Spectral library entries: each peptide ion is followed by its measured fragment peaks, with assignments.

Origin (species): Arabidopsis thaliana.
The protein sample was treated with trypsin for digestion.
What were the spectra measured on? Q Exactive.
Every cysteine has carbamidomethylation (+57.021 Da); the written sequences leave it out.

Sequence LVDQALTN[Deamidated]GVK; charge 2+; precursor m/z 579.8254
Mz 120.081 Int 36.1
Mz 129.067 Int 8.0
Mz 129.103 Int 100.0 [y1-H2O]
Mz 130.087 Int 44.8 [y1-NH3]
Mz 136.076 Int 56.1
Mz 141.103 Int 10.6
Mz 143.119 Int 15.4
Mz 144.082 Int 34.8
Mz 147.113 Int 53.1 [y1]
Mz 155.082 Int 9.5
Mz 169.098 Int 18.5
Mz 171.114 Int 9.9
Mz 171.149 Int 16.3
Mz 175.120 Int 46.6
Mz 185.166 Int 84.9 [a2]
Mz 186.124 Int 8.6
Mz 197.129 Int 22.9
Mz 204.135 Int 20.8
Mz 213.160 Int 24.7 [b2]
Mz 244.095 Int 20.9 [internal DQ]
Mz 249.125 Int 8.1
Mz 277.122 Int 10.5
Mz 303.204 Int 38.4 [y3]
Mz 310.180 Int 9.0 [b3-H2O]
Mz 359.199 Int 10.5
Mz 418.231 Int 30.1 [y4]
Mz 519.280 Int 26.5 [y5]
Mz 529.315 Int 33.1
Mz 531.324 Int 16.9
Mz 532.319 Int 8.5
Mz 532.650 Int 8.2
Mz 553.990 Int 7.8
Mz 561.315 Int 8.3
Mz 583.666 Int 7.9
Mz 632.362 Int 21.4 [y6]
Mz 703.400 Int 22.9 [y7]
Mz 775.393 Int 26.1
Mz 814.445 Int 8.5
Mz 874.983 Int 9.2
Mz 946.490 Int 54.2 [y9]
Reliability: 0.99

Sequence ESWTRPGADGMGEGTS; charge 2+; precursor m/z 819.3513
Mz 131.083 Int 25.0 [internal GT-CO]
Mz 159.077 Int 41.0 [internal GT]
Mz 159.093 Int 57.2 [imm. W]
Mz 171.077 Int 16.8
Mz 187.072 Int 30.9 [internal AD]
Mz 189.088 Int 17.7 [a2]
Mz 207.099 Int 24.1 [y2]
Mz 228.099 Int 24.8
Mz 244.094 Int 18.6 [internal GAD]
Mz 246.110 Int 49.1 [y3-H2O]
Mz 341.148 Int 16.2 [internal PGAD]
Mz 345.142 Int 17.2 [internal GEGT]
Mz 357.144 Int 12.1
Mz 385.149 Int 11.1 [b3-H2O]
Mz 414.163 Int 14.8
Mz 432.173 Int 30.6 [y5-H2O]
Mz 632.316 Int 13.9 [a5]
Mz 642.301 Int 33.4 [b5-H2O]
Mz 660.315 Int 100.0 [b5]
Mz 715.275 Int 17.5
Mz 885.424 Int 15.4 [b8]
Mz 960.377 Int 15.8 [y11-H2O]
Mz 978.384 Int 30.2 [y11]
Mz 982.436 Int 18.5 [b9-H2O]
Mz 1000.455 Int 43.5 [b9]
Mz 1039.456 Int 25.9 [b10-H2O]
Mz 1057.471 Int 25.3 [b10]
Mz 1134.492 Int 15.8 [y12]
Mz 1142.494 Int 12.9
Mz 1160.521 Int 43.6 [a11]
Mz 1170.509 Int 23.1 [b11-H2O]
Mz 1188.518 Int 46.8 [b11]
Mz 1217.529 Int 12.6 [y13-H2O]
Mz 1227.526 Int 16.1 [b12-H2O]
Mz 1235.529 Int 17.1 [y13]
Mz 1245.539 Int 35.0 [b12]
Mz 1346.583 Int 19.3 [a13]
Mz 1356.559 Int 13.3 [b13-H2O]
Mz 1374.581 Int 46.2 [b13]
Mz 1431.601 Int 19.8 [b14]
Reliability: 0.99